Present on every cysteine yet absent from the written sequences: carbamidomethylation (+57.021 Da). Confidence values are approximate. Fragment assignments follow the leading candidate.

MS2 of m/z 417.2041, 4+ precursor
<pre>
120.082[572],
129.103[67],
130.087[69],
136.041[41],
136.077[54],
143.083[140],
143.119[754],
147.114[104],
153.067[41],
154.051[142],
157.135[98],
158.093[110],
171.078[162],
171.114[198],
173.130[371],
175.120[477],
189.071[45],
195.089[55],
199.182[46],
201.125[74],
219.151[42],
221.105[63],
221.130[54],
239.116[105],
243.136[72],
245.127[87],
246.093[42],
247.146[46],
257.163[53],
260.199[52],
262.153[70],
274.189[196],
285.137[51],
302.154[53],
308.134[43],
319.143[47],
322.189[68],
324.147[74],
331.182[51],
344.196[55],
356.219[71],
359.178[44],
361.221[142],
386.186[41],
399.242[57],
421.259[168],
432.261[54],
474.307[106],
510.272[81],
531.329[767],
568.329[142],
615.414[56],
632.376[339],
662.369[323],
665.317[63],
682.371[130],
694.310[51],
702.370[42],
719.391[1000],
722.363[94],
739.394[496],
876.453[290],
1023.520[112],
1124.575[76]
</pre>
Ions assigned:
120.082,imm(F)
143.119,a2
158.093,y1-NH3
171.114,b2
175.120,y1
257.163,y2-NH3
274.189,y2
319.143,int GNF
386.186,int HTF
421.259,y3
568.329,y4
682.371,y5
722.363,y6-NH3
739.394,y6
876.453,y7
1023.520,y8
1124.575,y9
Best hit: GLSM(ox)HTFHGNFFVR (confidence 99%)
Elemental formula: C76H108N22O19S; Calculated monoisotopic mass: 1664.7882 Da; Intensity explained: 41%; Cleavages seen: 10 of 13; Source protein: Protein transport protein Sec24B (SEC24B, O95487); Position in protein: 931-944; Protein's organism: Homo sapiens; Neutral mass: 1664.787 Da; Order not fixed by the main ion series: G1-L2, S3-H5

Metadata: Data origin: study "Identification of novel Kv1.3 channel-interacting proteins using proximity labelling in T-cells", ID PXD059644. Taxonomy: Homo sapiens. The sample: strain: Jurkat clone E6-1; material: cells; medium: RPMI-1640 with 10% FBS. The protease used was trypsin. Acquired on Q Exactive. Fragments with a clear isotope pattern were recalculated as singly charged ions.